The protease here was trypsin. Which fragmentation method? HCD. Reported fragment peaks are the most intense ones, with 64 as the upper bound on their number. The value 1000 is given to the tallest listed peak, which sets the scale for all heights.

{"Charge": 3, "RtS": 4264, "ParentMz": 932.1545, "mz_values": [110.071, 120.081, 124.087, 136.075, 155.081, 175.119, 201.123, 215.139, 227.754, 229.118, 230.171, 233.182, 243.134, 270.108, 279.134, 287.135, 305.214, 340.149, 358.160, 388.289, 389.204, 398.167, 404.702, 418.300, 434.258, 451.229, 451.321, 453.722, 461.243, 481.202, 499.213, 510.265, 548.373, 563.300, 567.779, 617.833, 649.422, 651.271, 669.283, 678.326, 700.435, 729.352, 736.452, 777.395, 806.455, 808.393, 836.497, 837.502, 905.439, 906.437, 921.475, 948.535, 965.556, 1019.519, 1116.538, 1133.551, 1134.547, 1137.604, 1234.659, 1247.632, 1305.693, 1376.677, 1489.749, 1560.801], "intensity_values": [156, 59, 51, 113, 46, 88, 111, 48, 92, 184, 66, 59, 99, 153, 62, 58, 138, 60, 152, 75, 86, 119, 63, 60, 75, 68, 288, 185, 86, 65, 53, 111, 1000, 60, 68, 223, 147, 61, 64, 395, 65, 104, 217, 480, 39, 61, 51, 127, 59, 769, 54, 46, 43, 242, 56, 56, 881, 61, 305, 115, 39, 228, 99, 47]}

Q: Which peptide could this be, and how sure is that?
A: [TMTpro]-EEDVEIDIELAPGDQTSTPK[TMTpro]
Reliability: very high, 99%

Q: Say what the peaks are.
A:
- 451.321: y1
- 548.373: y2
- 649.422: y3
- 736.452: y4
- 837.502: y5
- 965.556: y6
- 1137.604: y8
- 1234.659: y9
- 617.833: y9^2
- 1305.693: y10
- 434.258: b1
- 563.300: b2
- 678.326: b3
- 777.395: b4
- 906.437: b5
- 1019.519: b6
- 1134.547: b7
- 1247.632: b8
- 1376.677: b9
- 1489.749: b10
- 1560.801: b11
- 948.535: y6-NH3
- 1116.538: b7-H2O
- 155.081: internal-PG
- 201.123: internal-VE-CO
- 215.139: internal-EI-CO
- 229.118: internal-VE
- 243.134: internal-EI
- 270.108: internal-PGD
- 340.149: internal-EID-H2O
- 358.160: internal-EID
- 398.167: internal-PGDQ
- 499.213: internal-PGDQT
- 305.214: whole tag

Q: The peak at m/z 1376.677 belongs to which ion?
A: That's b9 at m/z 1376.677, in other words the first 9 residues (EEDVEIDIE), charge 1+.

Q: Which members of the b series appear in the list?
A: b1, b2, b3, b4, b5, b6, b7, b8, b9, b10 and b11.

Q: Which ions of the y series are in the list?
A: y1, y2, y3, y4, y5, y6, y8, y9 and y10.

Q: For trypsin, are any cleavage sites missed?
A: Zero missed sites.